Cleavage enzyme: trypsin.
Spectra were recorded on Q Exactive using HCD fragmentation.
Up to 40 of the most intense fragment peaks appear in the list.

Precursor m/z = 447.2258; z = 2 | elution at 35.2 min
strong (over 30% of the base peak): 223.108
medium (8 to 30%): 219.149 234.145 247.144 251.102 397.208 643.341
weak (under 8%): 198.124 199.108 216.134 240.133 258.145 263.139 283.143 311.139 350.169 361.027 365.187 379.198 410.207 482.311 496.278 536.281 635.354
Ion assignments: 234.15 y2 +SK | 397.21 y3 +Y | 496.28 y4 +V | 643.34 y5 +F | 251.10 b2 +SY | 216.13 y2-H2O | 379.20 y3-H2O | 223.11 a2 | 219.15 int(FV-CO) | 247.14 int(FV) | 263.14 int(VY) | 283.14 int(YF-CO) | 311.14 int(YF) | 350.17 int(VYS) | 410.21 int(YFV)
ID: SYFVYSK
Probability: 98%
Monoisotopic mass: 892.4331 Da | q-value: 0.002 | Neutral mass: 892.437 Da | Residues whose order the peaks leave open: S1-Y2, S6-K7